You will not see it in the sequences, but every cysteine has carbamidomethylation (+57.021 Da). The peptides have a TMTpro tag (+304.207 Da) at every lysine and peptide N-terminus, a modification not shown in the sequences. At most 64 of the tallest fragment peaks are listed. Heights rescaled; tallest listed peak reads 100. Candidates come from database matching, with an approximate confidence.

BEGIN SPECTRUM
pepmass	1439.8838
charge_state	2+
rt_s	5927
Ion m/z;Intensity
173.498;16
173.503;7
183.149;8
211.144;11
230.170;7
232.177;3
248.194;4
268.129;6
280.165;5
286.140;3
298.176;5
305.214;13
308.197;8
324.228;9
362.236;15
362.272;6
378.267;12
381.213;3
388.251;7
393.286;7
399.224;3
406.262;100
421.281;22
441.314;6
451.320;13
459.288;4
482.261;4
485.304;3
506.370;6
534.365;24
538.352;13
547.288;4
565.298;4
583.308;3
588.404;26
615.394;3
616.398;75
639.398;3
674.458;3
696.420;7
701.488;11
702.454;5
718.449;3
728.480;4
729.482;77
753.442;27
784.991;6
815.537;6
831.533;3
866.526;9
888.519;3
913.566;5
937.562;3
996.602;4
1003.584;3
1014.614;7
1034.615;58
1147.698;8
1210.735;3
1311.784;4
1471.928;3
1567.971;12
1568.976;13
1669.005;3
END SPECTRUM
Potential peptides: {"TPILPSTPVTPPLLLPAIGGTSK": "99%"}
Molecular formula: C122[13C]14H230N26[15N]4O36; Theoretical neutral mass: 2877.7440 Da; Error: +3.1 ppm; Matched intensity: 81%; Backbone bonds with an ion: 16 of 22; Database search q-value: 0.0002; Protein: Gamma-aminobutyric acid receptor subunit alpha-6 (Gabra6, P30191); Location: 394-416; Residues the ladder does not order: P2-I3, P5-S6, P8-V9, P11-L14
Marked peaks:
ion	m/z
b1	406.262
b4	729.482
b3	616.398
y8	1034.615
y5	753.442
a3	588.404
int(PPLLL)	534.365
int(PILP)	421.281
intact tag	305.214
y13 isotope	1568.976
y2	538.352
y1	451.320
a1	378.267
y13	1567.971
a4	701.488
int(PI)	211.144
int(PIL)	324.228
y6	866.526
int(PPL)	308.197
y9	1147.698
int(PI-CO)	183.149
y4	696.420
b7	1014.614
int(PST-H2O)	268.129
b6	913.566
int(LPS)	298.176
int(LPS-H2O)	280.165
b10	1311.784
int(PSTPV)	482.261
b7-H2O	996.602
b9	1210.735
b2-H2O	485.304
int(PST)	286.140
int(LPST)	399.224
int(PSTPVT)	583.308
y7	937.562
y3	639.398

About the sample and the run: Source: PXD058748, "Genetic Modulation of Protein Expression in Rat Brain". Derived from Rattus norvegicus. The sample: material: whole brain. The digestion used trypsin. These are HCD spectra acquired on Orbitrap Fusion.